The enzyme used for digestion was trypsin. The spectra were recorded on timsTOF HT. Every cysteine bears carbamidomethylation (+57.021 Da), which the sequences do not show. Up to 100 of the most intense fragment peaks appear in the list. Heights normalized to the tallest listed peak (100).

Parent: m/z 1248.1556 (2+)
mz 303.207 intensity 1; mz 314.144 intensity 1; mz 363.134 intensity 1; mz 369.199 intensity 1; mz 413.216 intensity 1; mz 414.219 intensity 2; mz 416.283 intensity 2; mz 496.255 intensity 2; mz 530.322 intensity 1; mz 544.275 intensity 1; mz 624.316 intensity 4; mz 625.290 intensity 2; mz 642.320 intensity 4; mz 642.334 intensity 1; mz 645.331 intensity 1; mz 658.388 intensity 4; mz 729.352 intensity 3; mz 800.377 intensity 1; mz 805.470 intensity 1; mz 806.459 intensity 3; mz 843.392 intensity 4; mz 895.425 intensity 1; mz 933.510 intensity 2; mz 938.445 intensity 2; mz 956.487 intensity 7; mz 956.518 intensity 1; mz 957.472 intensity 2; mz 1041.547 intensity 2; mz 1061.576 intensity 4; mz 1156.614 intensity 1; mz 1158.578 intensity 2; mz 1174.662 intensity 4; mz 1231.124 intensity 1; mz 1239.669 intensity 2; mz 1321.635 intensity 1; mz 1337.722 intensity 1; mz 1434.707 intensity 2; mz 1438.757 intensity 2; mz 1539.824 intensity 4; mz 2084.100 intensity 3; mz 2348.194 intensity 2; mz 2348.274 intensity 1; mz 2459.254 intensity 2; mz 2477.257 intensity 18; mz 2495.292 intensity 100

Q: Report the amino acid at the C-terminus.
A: Residue: lysine (K).

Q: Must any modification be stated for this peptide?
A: No modification to report.

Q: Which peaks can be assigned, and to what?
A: [(303.207, "y3+"), (314.144, "b3+"), (413.216, "b4+"), (416.283, "y4+"), (496.255, "b5-H2O+"), (530.322, "y5+"), (624.316, "b6-H2O+"), (625.290, "b6-NH3+"), (642.320, "b6+"), (658.388, "y6+"), (729.352, "b7+"), (805.470, "y7+"), (843.392, "b8+"), (933.510, "y8+"), (956.487, "b9+"), (1061.576, "y9+"), (1158.578, "b11+"), (1174.662, "y10+"), (1321.635, "b12+"), (1337.722, "y11+"), (1434.707, "b13+"), (1438.757, "y12+"), (1539.824, "y13+"), (2495.292, "prec+")]

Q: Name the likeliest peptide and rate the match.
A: ANQVTQSNITTYLQQFQNLGVK, 0.99

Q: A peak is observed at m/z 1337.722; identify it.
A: The peak at m/z 1337.722 comes from y11+, that is, the last 11 residues (YLQQFQNLGVK), charge 1+.

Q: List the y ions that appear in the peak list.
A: y3, y4, y5, y6, y7, y8, y9, y10, y11, y12 and y13.

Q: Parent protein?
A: T9SS C-terminal target domain-containing protein (D1632_10965, A0A3M7LF37), residues 31 to 52; number of other genes with the same peptide: 1.

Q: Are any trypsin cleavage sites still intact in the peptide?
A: No site was missed.